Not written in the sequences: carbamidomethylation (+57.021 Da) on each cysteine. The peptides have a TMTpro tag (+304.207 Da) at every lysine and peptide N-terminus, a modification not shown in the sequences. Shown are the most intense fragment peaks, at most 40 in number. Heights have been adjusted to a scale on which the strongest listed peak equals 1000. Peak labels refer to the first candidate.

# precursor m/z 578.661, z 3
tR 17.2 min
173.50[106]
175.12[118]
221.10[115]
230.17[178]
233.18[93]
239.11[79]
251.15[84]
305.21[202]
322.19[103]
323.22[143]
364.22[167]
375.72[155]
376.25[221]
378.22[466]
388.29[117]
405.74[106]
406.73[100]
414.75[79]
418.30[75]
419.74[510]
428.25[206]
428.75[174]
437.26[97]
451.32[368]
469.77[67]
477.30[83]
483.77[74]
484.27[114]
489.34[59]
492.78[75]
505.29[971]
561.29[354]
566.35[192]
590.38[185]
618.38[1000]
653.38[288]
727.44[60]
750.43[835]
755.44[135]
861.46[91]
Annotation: [(451.32, "y1+ +K"), (566.35, "y2+ +D"), (653.38, "y3+ +S"), (750.43, "y4+ +P"), (375.72, "y4++"), (376.25, "b1+ +A"), (505.29, "b2+ +E"), (618.38, "b3+ +I"), (755.44, "b4+ +H"), (378.22, "b4++"), (428.75, "b5++ +T"), (492.78, "b6++ +Q"), (861.46, "y5-NH3+"), (419.74, "b5-H2O++"), (483.77, "b6-H2O++"), (477.30, "a2+"), (590.38, "a3+"), (727.44, "a4+"), (221.10, "internal HT-H2O"), (239.11, "internal HT"), (251.15, "internal IH"), (305.21, "cleaved tag")]
Candidate peptides:
* AEIHTQPSDK (almost certain, 99%)
Mods: only the fixed ones
Monoisotopic mass: 1732.9605 Da
Matched intensity: 74%
Backbone bonds with an ion: 9 of 9
Protein match: Integrin subunit alpha 6 (Itga6, G3V667)
Protein's organism: Rattus norvegicus
Observed mass: 1732.961 Da
Order not fixed by the main ion series: none

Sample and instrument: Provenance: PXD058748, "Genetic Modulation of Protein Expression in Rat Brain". Sample source (organism): Rattus norvegicus. Sample conditions: material: whole brain. Enzyme: trypsin. Instrument used: Orbitrap Fusion. Fragmentation used: HCD.